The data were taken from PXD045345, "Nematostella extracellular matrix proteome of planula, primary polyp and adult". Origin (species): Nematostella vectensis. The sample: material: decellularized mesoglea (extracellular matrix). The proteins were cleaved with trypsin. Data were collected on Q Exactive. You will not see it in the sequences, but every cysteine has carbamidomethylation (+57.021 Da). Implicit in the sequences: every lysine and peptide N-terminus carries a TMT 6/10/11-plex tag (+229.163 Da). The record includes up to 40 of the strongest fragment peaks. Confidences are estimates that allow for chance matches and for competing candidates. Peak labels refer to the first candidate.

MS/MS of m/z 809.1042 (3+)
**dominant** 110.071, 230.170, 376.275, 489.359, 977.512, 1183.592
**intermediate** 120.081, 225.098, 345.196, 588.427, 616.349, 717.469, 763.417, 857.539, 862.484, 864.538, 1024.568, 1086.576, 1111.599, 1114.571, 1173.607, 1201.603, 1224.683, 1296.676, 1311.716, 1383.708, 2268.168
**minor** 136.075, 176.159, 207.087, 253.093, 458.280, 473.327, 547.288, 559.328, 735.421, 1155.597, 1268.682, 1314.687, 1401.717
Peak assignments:
376.275: y1 +K
489.359: y2 +L
588.427: y3 +V
717.469: y4 +E
864.538: y5 +F
1024.568: y6 +C
1111.599: y7 +S
1224.683: y8 +L
1311.716: y9 +S
345.196: b1 +D
458.280: b2 +L
559.328: b3 +T
616.349: b4 +G
763.417: b5 +F
862.484: b6 +V
977.512: b7 +D
1114.571: b8 +H
1201.603: b9 +S
1314.687: b10 +L
1401.717: b11 +S
1183.592: b9-H2O
1296.676: b10-H2O
1383.708: b11-H2O
735.421: a5
1086.576: a8
1173.607: a9
207.087: int. HS-H2O
225.098: int. HS
253.093: int. DH
110.071: H immonium
120.081: F immonium
230.170: cleaved tag
Leading candidate: DLTGFVDHSLSCFEVLK - 90%
Calculated monoisotopic mass: 2424.2765 Da
Precursor error: +5.9 ppm
Matched intensity: 91%
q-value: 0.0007
Protein: Anoctamin (NEMVEDRAFT_v1g115934, A7SF04)
Residues: 252-268
Taxon: Nematostella vectensis
Order taken from the database: none